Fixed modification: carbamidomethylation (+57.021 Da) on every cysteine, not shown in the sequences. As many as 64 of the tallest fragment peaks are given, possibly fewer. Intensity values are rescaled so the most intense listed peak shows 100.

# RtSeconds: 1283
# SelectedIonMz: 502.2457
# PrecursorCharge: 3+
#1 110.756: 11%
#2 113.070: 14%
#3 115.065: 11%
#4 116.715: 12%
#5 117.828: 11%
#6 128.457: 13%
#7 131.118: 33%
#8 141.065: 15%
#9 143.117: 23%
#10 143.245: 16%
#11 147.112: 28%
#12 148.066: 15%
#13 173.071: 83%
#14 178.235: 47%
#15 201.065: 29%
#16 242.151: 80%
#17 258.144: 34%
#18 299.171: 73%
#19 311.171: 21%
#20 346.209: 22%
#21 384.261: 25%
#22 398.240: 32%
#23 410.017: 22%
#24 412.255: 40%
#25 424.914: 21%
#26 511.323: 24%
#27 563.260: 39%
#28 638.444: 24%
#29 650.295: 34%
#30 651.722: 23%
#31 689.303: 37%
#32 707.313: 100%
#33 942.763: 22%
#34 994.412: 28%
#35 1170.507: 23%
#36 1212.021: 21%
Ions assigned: 147.11: y1 | 242.15: b2 | 258.14: y2-NH3 | 299.17: b3 | 346.21: y3 | 398.24: b4 | 563.26: y5
Top candidate: LQGVVSWGDGCAQK
Est. probability: 90%
Mods: only the fixed ones
Intensity explained: 28%
Source protein: Serine protease 1 (PRSS1, P07477)
Organism: Homo sapiens
Cleavage: one end was not made by the enzyme
Residues whose order the peaks leave open: L1-Q2, V5-D9, G10-C11, A12-Q13

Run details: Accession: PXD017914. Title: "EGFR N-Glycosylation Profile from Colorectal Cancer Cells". Organism(s): Homo sapiens. Sample conditions: material: EGFR immunoprecipitate from colorectal cancer cells (in-gel digest); extract: EGFR immunoprecipitation, ~170 kDa gel band. The sample was digested using trypsin. Acquisition: HCD on Orbitrap Fusion.